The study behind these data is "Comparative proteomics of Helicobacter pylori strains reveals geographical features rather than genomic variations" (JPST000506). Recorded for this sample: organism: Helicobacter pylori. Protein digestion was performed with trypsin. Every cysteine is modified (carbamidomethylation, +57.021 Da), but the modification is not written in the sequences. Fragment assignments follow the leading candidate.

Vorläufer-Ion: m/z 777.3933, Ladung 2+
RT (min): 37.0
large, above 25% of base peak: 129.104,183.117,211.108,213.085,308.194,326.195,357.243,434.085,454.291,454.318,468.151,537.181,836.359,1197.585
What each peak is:
ion	m/z
y3 +PIK	357.243
y4 +P	454.291
b12	1197.585
y1-H2O	129.104
b2-H2O	211.108
int. PPI	308.194
Top candidate: EVQPDSNASATPPIK
Match probability: 0.60